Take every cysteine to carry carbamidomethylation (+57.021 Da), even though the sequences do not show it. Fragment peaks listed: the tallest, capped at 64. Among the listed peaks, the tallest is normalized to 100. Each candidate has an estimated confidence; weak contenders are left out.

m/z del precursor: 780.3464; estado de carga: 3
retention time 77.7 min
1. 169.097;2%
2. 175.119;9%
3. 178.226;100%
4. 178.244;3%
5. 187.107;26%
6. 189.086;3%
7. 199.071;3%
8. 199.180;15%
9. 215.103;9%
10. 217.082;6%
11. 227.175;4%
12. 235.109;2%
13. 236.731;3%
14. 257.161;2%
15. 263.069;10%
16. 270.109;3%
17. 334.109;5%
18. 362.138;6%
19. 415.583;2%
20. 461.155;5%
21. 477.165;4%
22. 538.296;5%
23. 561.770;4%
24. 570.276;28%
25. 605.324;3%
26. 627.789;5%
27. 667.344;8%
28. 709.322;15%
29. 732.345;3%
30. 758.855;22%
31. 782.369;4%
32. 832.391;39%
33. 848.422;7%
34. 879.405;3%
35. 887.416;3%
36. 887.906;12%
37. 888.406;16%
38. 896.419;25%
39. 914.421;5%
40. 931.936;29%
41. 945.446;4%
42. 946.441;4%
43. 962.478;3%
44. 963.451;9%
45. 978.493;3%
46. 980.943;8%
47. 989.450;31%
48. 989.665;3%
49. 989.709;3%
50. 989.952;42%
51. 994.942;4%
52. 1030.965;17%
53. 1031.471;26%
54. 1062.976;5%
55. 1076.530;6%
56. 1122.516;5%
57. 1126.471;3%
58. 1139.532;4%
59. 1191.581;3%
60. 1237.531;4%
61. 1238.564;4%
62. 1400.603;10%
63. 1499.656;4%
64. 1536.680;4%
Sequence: DVM(ox)DAQFVYDNSRDESYLR, probability 99%
PTMs: oxidation on M3; Chemical formula: C99H147N27O37S; Calculated monoisotopic mass: 2338.0172 Da; Precursor error: +0.1 ppm; Share of listed intensity explained: 65%; Bonds covered: 13 of 18; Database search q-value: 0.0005; Specificity: one end was not made by the enzyme
Matched peaks: y16 2+ iso1 989.952 | y13 2+ 832.391 | y16 2+ 989.450 | y15 2+ 931.936 | y9 2+ 570.276 | y17-CH4SO 2+ iso1 1031.471 | a2 187.107 | y14 2+ 896.419 | y12 2+ 758.855 | y17-CH4SO 2+ 1030.965 | y14-NH3 2+ iso1 888.406 | y11 2+ 709.322 | y14-NH3 2+ 887.906 | int(M(ox)D) 263.069 | y11-NH3 1400.603 | b2 215.103 | y1 175.119 | y5 667.344 | y16-NH3 2+ 980.943 | int(ES) 217.082 | b3 362.138 | y10 2+ 627.789 | y4 538.296 | y9-NH3 1122.516 | y17 2+ 1062.976 | int(M(ox)DA) 334.109 | b4 477.165 | y6 782.369 | y14-H2O 2+ 887.416 | int(ES-H2O) 199.071 | int(ES-CO) 189.086

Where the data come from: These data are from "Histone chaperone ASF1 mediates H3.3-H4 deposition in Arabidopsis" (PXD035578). Sample source (organism): Arabidopsis thaliana. Recorded for this sample: strain: Col-0; method: IP-MS, 140 min gradient, Orbitrap. Digestion protease: trypsin. Fragmented by HCD.